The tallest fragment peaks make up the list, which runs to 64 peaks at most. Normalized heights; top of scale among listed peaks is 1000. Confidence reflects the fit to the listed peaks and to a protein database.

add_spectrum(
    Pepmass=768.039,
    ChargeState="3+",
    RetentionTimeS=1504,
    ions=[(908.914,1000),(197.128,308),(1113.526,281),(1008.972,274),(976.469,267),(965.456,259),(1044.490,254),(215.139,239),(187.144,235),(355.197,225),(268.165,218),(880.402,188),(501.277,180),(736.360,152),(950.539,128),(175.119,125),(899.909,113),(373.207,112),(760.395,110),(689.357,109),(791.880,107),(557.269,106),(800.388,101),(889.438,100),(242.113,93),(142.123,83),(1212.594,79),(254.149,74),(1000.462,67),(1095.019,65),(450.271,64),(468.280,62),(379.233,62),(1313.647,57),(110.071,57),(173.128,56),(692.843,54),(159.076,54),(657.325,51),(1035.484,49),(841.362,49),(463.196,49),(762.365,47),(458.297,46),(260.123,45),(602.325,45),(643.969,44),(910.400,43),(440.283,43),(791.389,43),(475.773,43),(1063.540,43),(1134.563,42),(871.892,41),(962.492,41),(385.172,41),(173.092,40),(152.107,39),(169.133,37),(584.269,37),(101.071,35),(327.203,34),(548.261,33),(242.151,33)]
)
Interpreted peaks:
y1: 175.119
y4: 501.277
y5: 602.325
y6: 689.357
y7: 760.395
y8: 889.438
y9: 976.469
y10: 1113.526
y10 2+: 557.269
y11: 1212.594
y12: 1313.647
y12 2+: 657.325
y13 2+: 692.843
y14 2+: 736.360
y15 2+: 800.388
y16 2+: 880.402
y17 2+: 908.914
y18 2+: 965.456
y19 2+: 1008.972
y20 2+: 1044.490
y21 2+: 1095.019
b2: 215.139
b4: 373.207
y10-H2O 2+: 548.261
y15-H2O 2+: 791.389
y15-NH3 2+: 791.880
y16-NH3 2+: 871.892
y17-H2O 2+: 899.909
y20-H2O 2+: 1035.484
b2-H2O: 197.128
b3-H2O: 268.165
b4-H2O: 355.197
b5-H2O: 468.280
a2: 187.144
precursor-NH3 3+: 762.365
AS internal: 159.076
TA internal: 173.092
TAS-H2O internal: 242.113
TAS internal: 260.123
imm Q: 101.071
imm H: 110.071
Best candidate: LTASLGC(cam)QSATVHSEASTPTQR
Confidence: 99%
PTMs: carbamidomethylation on C7 | Elemental formula: C93H156N30O36S | Monoisotopic mass: 2301.1019 Da | Matched intensity: 83% | Bonds covered: 19 of 21 | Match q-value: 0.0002 | Observed mass: 2301.095 Da | Residues whose order the peaks leave open: P19-Q21

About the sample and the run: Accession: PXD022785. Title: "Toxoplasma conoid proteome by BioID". Species of origin: Toxoplasma gondii RH. Experimental condition: strain: RH Δku80 TATi; material: tachyzoites; treatment: biotin; dose: 150 µM; time: 24 h; medium: ED1 medium in human foreskin fibroblasts; extract: streptavidin pulldown. Protease used: trypsin. Acquisition instrument: Q Exactive.